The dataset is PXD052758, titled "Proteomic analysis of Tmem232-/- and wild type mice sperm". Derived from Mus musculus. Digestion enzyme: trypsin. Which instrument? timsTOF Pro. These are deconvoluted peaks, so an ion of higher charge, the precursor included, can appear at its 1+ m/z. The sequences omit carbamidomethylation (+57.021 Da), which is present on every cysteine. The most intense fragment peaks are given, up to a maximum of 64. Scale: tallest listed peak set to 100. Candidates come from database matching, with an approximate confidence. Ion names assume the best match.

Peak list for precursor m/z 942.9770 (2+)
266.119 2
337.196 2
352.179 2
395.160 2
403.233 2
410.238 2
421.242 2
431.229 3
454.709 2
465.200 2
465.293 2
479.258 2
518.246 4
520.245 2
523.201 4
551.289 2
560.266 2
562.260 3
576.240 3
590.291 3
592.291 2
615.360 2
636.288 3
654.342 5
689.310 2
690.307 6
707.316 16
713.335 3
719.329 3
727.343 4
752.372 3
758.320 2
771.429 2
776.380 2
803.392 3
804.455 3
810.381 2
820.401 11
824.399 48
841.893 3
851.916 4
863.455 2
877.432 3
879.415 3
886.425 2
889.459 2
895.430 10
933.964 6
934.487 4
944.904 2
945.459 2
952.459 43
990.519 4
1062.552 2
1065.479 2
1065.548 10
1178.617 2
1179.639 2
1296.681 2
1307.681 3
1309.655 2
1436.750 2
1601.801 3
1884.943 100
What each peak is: 590.291 y5 | 727.343 y6 | 824.399 y7 | 895.430 y8 | 952.459 y9 | 1065.548 y10 | 1178.617 y11 | 1307.681 y12 | 654.342 y12^2 | 886.425 y16^2 | 707.316 b6 | 820.401 b7 | 990.519 b9 | 877.432 y8-H2O | 431.229 b4-H2O | 560.266 b5-H2O | 689.310 b6-H2O | 933.964 precursor-H2O^2 | 1884.943 precursor | 465.200 internal ATYE | 523.201 internal TYEE
Call: LATYEEILGAPHASEQR
Confidence: high, 99%
Other contenders: none found
Modifications: none
Calculated mass: 1883.9377 Da
Share of listed intensity explained: 73%
Measured neutral mass: 1883.939 Da
Stretches of unproven order: A2-E5, A13-R17